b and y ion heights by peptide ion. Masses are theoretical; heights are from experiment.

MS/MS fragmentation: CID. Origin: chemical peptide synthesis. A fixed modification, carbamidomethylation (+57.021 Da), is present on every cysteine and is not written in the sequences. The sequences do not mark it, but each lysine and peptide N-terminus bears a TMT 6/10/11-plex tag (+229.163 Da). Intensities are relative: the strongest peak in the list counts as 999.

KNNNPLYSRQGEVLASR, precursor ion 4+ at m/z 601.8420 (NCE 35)
• "175.119","20" "y1"
• "294.218","39" "b1^2+"
• "333.188","39" "y3"
• "337.695","20" "y6^2+"
• "351.239","39" "b2^2+"
• "408.261","176" "b3^2+"
• "446.272","98" "y4"
• "465.282","588" "b4^2+"
• "508.286","20" "y9^2+"
• "513.808","118" "b5^2+"
• "515.968","235" "b9^3+"
• "545.341","215" "y5"
• "551.802","59" "y10^2+"
• "558.654","39" "b10^3+"
• "568.632","20" "y15^3+"
• "570.351","372" "b6^2+"
• "577.662","39" "b11^3+"
• "587.428","78" "b1"
• "620.676","372" "b12^3+"
• "633.333","157" "y11^2+"
• "651.882","137" "b7^2+"
• "653.699","255" "b13^3+"
• "674.383","59" "y6"
• "689.875","98" "y12^2+"
• "691.393","333" "b14^3+"
• "695.398","98" "b8^2+"
• "701.471","20" "b2"
• "715.072","392" "b15^3+"
• "731.405","157" "y7"
• "738.402","999" "y13^2+"
• "744.083","313" "b16^3+"
• "773.449","39" "b9^2+"
• "795.423","157" "y14^2+"
• "815.514","39" "b3"
• "852.445","78" "y15^2+"
• "859.463","137" "y8"
• "909.466","118" "y16^2+"
• "929.557","39" "b4"
• "930.510","59" "b12^2+"
• "980.044","98" "b13^2+"
• "1036.586","59" "b14^2+"

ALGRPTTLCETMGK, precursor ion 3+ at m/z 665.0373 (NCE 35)
• "301.207","174" "b1"
• "314.211","174" "b4^2+"
• "376.276","348" "y1"
• "414.291","87" "b2"
• "433.297","999" "y2"
• "463.785","130" "b7^2+"
• "471.313","87" "b3"
• "477.733","87" "y6^2+"
• "520.327","174" "b8^2+"
• "534.275","130" "y7^2+"
• "564.338","695" "y3"
• "584.799","43" "y8^2+"
• "600.342","434" "b9^2+"
• "627.414","130" "b4"
• "635.323","261" "y9^2+"
• "683.849","43" "y10^2+"
• "715.387","565" "b11^2+"
• "724.467","43" "b5"
• "761.900","87" "y11^2+"
• "780.907","304" "b12^2+"
• "790.410","391" "y12^2+"
• "794.428","348" "y5"
• "809.418","348" "b13^2+"
• "825.514","130" "b6"
• "846.952","695" "y13^2+"
• "954.459","261" "y6"
• "1039.646","87" "b8"
• "1067.543","87" "y7"
• "1366.691","130" "y10"

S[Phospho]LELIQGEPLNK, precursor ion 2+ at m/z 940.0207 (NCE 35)
• "376.276","310" "y1"
• "397.169","70" "b1"
• "490.319","140" "y2"
• "507.793","30" "y7^2+"
• "510.253","20" "b2"
• "564.335","20" "y8^2+"
• "603.403","80" "y3"
• "620.877","20" "y9^2+"
• "639.295","210" "b3"
• "685.398","20" "y10^2+"
• "700.456","999" "y4"
• "741.940","90" "y11^2+"
• "752.379","519" "b4"
• "829.498","210" "y5"
• "865.463","589" "b5"
• "886.520","649" "y6"
• "993.522","230" "b6"
• "1014.578","360" "y7"
• "1050.543","90" "b7"
• "1127.662","290" "y8"
• "1179.586","460" "b8"
• "1240.746","250" "y9"
• "1276.639","10" "b9"
• "1369.789","90" "y10"
• "1389.723","30" "b10"
• "1482.873","120" "y11"
• "1503.766","100" "b11"

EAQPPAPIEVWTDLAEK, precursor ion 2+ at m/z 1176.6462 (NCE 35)
• "359.213","80" "b1"
• "376.276","80" "y1"
• "430.250","140" "b2"
• "505.318","80" "y2"
• "558.308","739" "b3"
• "576.355","80" "y3"
• "655.361","120" "b4"
• "689.440","290" "y4"
• "716.898","10" "y10^2+"
• "752.414","10" "b5"
• "765.424","20" "y11^2+"
• "800.943","10" "y12^2+"
• "804.466","50" "y5"
• "823.451","200" "b6"
• "849.469","20" "y13^2+"
• "897.996","919" "y14^2+"
• "905.514","100" "y6"
• "920.504","10" "b7"
• "997.543","10" "y16^2+"
• "1033.588","60" "b8"
• "1091.593","220" "y7"
• "1162.631","70" "b9"
• "1190.662","90" "y8"
• "1261.699","80" "b10"
• "1319.704","70" "y9"
• "1432.788","10" "y10"
• "1447.778","50" "b11"
• "1529.841","390" "y11"
• "1548.826","40" "b12"
• "1600.878","70" "y12"
• "1663.853","210" "b13"
• "1697.931","180" "y13"
• "1776.937","100" "b14"
• "1794.984","999" "y14"
• "1847.974","40" "b15"
• "1977.017","70" "b16"
• "1994.080","50" "y16"

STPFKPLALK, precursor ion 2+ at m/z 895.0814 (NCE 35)
• "317.202","70" "b1"
• "376.276","290" "y1"
• "418.250","130" "b2"
• "489.360","210" "y2"
• "510.318","70" "b5^2+"
• "515.303","10" "b3"
• "558.845","20" "b6^2+"
• "560.397","170" "y3"
• "564.399","90" "y6^2+"
• "615.387","90" "b7^2+"
• "637.934","30" "y7^2+"
• "650.905","180" "b8^2+"
• "662.371","100" "b4"
• "673.481","40" "y4"
• "686.460","869" "y8^2+"
• "707.447","170" "b9^2+"
• "736.984","250" "y9^2+"
• "770.534","999" "y5"
• "1019.629","659" "b5"
• "1116.682","20" "b6"
• "1127.792","140" "y6"
• "1229.766","200" "b7"
• "1274.860","30" "y7"
• "1300.803","190" "b8"
• "1371.913","480" "y8"
• "1413.887","240" "b9"
• "1472.960","60" "y9"